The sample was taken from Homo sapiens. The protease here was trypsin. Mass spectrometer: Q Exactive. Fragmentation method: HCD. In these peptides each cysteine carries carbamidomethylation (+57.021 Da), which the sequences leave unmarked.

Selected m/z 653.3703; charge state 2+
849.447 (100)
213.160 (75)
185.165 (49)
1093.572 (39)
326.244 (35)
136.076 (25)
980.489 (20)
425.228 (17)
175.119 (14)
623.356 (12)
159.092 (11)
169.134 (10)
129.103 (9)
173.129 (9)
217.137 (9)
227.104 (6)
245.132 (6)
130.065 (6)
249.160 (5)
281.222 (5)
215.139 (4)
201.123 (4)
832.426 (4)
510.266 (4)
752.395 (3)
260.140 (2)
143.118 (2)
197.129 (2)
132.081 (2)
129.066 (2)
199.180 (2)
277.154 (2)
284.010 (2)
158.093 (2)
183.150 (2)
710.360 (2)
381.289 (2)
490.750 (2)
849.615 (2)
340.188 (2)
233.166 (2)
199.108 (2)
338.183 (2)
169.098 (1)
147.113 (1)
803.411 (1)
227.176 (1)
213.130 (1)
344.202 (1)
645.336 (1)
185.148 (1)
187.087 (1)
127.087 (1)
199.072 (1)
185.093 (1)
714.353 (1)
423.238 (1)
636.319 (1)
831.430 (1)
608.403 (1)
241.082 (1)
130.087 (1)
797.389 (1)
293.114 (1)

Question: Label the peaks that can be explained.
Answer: 158.093: y1-NH3+; 173.129: int(LS-CO); 175.119: y1+; 185.165: a2+; 199.108: int(PE-CO); 201.123: int(LS); 213.160: b2+; 217.137: int(LM-CO); 227.104: int(PE); 245.132: int(LM); 326.244: b3+; 340.188: int(PEL); 344.202: int(VLM); 423.238: y3+; 425.228: y7++; 490.750: y8++; 510.266: y4+; 623.356: y5+; 752.395: y6+; 831.430: y7-H2O+; 832.426: y7-NH3+; 849.447: y7+; 980.489: y8+; 1093.572: y9+

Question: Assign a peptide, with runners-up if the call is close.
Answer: IVLMPELSTFR
Reliability: confident
Not ruled out: none in contention